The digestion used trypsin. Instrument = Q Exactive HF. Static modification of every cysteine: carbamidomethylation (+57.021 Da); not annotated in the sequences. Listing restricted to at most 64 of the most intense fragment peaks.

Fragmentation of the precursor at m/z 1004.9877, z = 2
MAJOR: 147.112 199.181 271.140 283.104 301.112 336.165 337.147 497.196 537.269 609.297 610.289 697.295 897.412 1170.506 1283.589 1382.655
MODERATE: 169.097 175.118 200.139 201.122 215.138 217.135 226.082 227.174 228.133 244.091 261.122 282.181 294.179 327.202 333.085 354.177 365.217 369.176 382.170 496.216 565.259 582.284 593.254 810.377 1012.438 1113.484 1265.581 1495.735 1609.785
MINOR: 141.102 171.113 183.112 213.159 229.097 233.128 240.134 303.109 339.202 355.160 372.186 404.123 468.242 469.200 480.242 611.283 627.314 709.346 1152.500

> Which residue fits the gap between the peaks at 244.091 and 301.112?
The peaks are 57.021 apart, matching glycine (G) with residue mass 57.021.

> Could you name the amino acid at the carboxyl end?
Lysine, written K.

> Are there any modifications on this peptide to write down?
Modifications to report: none.

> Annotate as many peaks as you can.
147.112 (y1 +K) | 294.179 (y2 +F) | 365.217 (y3 +A) | 480.242 (y4 +D) | 537.269 (y5 +G) | 697.295 (y6 +C) | 810.377 (y7 +I) | 897.412 (y8 +S) | 1012.438 (y9 +D) | 1113.484 (y10 +T) | 1170.506 (y11 +G) | 1283.589 (y12 +L) | 1382.655 (y13 +V) | 1495.735 (y14 +L) | 1609.785 (y15 +N) | 244.091 (b2 +EN) | 301.112 (b3 +G) | 627.314 (b6 +VNL) | 1152.500 (y11-H2O) | 1265.581 (y12-H2O) | 226.082 (b2-H2O) | 283.104 (b3-H2O) | 382.170 (b4-H2O) | 496.216 (b5-H2O) | 497.196 (b5-NH3) | 609.297 (b6-H2O) | 709.346 (b7-NH3) | 171.113 (LG internal) | 183.112 (SI-H2O internal) | 200.139 (NL-CO internal) | 201.122 (SI internal) | 213.159 (LV internal) | 228.133 (NL internal) | 271.140 (NGV internal) | 327.202 (VNL internal) | 333.085 (CGD internal) | 404.123 (CGDA internal)

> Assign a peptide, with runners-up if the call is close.
ENGVNLVLGTDSICGDAFK (prob. 99%)